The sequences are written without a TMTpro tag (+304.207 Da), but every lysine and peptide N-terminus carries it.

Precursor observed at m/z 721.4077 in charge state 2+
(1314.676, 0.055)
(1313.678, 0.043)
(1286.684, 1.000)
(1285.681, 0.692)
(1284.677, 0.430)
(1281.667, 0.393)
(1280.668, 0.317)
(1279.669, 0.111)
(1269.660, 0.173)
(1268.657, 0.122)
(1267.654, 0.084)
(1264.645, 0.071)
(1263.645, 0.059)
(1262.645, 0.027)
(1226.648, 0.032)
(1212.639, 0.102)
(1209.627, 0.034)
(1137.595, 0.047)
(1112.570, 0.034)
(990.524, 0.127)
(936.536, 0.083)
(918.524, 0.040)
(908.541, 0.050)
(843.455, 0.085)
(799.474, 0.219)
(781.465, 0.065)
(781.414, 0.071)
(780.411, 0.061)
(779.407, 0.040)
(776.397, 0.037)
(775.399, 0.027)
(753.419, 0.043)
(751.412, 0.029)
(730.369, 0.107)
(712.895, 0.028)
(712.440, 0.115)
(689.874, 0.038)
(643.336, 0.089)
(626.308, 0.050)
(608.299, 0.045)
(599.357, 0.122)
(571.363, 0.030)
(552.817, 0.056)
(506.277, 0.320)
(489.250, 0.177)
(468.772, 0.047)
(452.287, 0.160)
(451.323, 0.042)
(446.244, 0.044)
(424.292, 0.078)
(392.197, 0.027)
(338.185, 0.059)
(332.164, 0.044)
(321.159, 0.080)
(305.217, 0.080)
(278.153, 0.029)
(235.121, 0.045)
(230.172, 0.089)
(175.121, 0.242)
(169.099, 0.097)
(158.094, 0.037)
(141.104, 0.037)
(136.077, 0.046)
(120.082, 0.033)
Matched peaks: {"y1+ +R": 175.121, "y2+ +Y": 338.185, "y4+ +PA": 506.277, "y5+ +H": 643.336, "y6+ +S": 730.369, "y7+ +L": 843.455, "y8+ +F": 990.524, "b1+ +F": 452.287, "b2+ +F": 599.357, "b3+ +L": 712.440, "b4+ +S": 799.474, "b5+ +H": 936.536, "b5++": 468.772, "b7++ +PA": 552.817, "y1-NH3+": 158.094, "y2-NH3+": 321.159, "y3-NH3+": 392.197, "y4-NH3+": 489.250, "y5-NH3+": 626.308, "b4-H2O+": 781.465, "b5-H2O+": 918.524, "a1+": 424.292, "a2+": 571.363, "a5+": 908.541, "precursor-NH3++": 712.895, "int PAY": 332.164, "F immonium": 120.082, "Y immonium": 136.077, "cleaved tag": 305.217}
Ranking:
1) FFLSHPAYR, probability 99%
Elemental formula: C64[13C]7H101N15[15N]2O15; Mass error: +11.8 ppm; Bond coverage: 7 of 8; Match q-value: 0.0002; Precursor neutral mass: 1440.801 Da; Residues whose order the peaks leave open: P6-A7

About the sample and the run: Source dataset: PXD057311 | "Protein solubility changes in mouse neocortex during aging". Sample: Mus musculus. Conditions of this sample: run type: fraction series; material: neocortex; fraction: basic pH fraction 42. Protein cleavage by trypsin. Recorded with HCD fragmentation (instrument: Orbitrap Exploris 480).